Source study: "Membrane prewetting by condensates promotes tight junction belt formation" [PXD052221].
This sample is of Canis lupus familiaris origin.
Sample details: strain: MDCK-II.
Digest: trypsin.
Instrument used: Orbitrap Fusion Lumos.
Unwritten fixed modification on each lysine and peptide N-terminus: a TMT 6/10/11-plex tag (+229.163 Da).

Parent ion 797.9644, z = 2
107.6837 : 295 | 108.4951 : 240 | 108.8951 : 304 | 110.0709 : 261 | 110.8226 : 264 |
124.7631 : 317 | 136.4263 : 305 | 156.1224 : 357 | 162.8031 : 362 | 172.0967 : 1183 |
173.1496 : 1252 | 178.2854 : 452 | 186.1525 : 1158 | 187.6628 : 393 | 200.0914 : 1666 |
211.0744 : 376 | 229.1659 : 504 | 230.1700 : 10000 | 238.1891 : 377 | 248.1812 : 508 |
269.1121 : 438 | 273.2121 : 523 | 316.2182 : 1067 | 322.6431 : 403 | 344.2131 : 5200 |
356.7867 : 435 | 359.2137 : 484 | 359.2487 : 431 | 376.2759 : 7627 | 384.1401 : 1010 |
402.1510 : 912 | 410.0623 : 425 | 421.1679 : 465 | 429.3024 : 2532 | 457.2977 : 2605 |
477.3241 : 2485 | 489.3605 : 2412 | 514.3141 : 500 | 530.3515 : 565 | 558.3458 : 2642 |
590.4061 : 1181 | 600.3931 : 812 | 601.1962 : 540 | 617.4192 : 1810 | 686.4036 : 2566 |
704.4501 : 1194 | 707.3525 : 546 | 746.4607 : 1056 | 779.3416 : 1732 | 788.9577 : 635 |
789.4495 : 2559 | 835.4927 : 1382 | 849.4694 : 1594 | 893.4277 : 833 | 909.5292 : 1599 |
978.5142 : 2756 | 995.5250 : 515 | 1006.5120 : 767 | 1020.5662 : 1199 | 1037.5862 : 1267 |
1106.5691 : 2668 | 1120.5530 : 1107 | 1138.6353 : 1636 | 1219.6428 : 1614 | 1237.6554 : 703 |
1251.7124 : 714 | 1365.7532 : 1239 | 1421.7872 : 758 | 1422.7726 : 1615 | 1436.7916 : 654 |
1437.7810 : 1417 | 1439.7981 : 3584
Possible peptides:
#1 NLTQYEQLK [99%]
Modifications: only the fixed ones; Monoisotopic mass: 1593.9132 Da; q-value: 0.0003
Peak annotations: 230.1700 = whole tag; 316.2182 = a1; 344.2131 = b1; 359.2487 = y1-NH3; 376.2759 = y1; 429.3024 = a2; 457.2977 = b2; 489.3605 = y2; 530.3515 = a3; 558.3458 = b3; 600.3931 = y3-NH3; 617.4192 = y3; 686.4036 = b4; 746.4607 = y4; 788.9577 = precursor-H2O²⁺; 789.4495 = precursor-NH3²⁺; 849.4694 = b5; 909.5292 = y5; 978.5142 = b6; 1020.5662 = y6-NH3; 1037.5862 = y6; 1106.5691 = b7; 1138.6353 = y7; 1219.6428 = b8; 1251.7124 = y8